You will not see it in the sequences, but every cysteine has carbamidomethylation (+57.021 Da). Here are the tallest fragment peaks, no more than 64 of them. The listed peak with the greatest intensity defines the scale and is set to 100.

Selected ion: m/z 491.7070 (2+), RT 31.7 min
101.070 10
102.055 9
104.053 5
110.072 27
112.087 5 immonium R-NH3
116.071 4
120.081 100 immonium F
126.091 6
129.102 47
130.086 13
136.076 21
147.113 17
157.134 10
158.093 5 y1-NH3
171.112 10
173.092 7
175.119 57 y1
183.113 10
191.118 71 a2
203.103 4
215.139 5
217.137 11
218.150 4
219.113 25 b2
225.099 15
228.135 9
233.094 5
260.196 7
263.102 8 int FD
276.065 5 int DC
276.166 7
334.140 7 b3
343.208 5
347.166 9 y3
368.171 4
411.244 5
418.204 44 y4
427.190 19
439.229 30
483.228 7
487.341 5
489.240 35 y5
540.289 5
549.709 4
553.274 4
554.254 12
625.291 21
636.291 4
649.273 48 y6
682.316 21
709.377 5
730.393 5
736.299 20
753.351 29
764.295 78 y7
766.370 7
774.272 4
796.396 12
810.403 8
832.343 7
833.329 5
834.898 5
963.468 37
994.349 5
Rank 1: AFDCAAGDR [99%]
Mods: only the fixed ones; Calculated monoisotopic mass: 981.3974 Da; Backbone bonds with an ion: 6 of 8; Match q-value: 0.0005; Neutral mass: 981.399 Da; Order taken from the database: A1-F2, G7-D8
Probably mixed in: LNQADYTR (2+), giving b2 = 228.135; y2 = 276.166; y3 = 439.229; y4 = 554.254; y5 = 625.291; y6 = 753.351

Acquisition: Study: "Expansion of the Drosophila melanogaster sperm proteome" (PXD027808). Sample origin: Drosophila melanogaster. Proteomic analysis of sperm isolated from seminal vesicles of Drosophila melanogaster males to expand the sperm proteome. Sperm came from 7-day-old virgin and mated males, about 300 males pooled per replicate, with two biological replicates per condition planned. Recorded for this sample: strain: w1118; material: sperm from seminal vesicles; time: 7 days old; medium: cornmeal medium. Protease: trypsin. Instrument of acquisition: Q Exactive.